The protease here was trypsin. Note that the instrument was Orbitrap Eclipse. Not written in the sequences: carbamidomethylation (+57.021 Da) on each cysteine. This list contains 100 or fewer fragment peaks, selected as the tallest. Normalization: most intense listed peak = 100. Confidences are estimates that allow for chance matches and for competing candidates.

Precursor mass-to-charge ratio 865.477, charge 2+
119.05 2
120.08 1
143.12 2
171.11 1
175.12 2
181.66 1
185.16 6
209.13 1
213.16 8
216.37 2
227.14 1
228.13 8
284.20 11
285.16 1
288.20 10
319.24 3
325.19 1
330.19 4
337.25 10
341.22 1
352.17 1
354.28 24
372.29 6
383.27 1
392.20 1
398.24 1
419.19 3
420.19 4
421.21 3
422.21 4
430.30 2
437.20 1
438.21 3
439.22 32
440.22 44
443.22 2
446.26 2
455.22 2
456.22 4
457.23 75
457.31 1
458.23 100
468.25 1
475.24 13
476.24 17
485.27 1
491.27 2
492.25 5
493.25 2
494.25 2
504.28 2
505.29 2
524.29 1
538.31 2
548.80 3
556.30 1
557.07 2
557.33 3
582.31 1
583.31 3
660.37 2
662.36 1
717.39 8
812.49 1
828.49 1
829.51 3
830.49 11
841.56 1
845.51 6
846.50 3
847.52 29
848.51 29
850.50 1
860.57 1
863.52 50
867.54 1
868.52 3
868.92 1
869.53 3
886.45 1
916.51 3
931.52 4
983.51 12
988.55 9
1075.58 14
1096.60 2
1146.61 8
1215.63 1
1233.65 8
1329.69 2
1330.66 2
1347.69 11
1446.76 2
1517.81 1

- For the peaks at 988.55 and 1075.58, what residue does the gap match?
  The residue matching the gap of 87.03 is serine (S), residue mass 87.03.

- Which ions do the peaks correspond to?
  * 175.12 = y1
* 288.20 = y2
* 504.28 = y4
* 660.37 = y6
* 717.39 = y7
* 931.52 = y9
* 988.55 = y10
* 1075.58 = y11
* 1146.61 = y12
* 1233.65 = y13
* 1347.69 = y14
* 1446.76 = y15
* 1517.81 = y16
* 213.16 = b2
* 284.20 = b3
* 383.27 = b4
* 1215.63 = y13-H2O
* 1329.69 = y14-H2O
* 1330.66 = y14-NH3
* 185.16 = a2

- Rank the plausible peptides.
  LVAVNSASGTLGGVTDLR
Match confidence: 99%

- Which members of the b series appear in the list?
  b2, b3 and b4.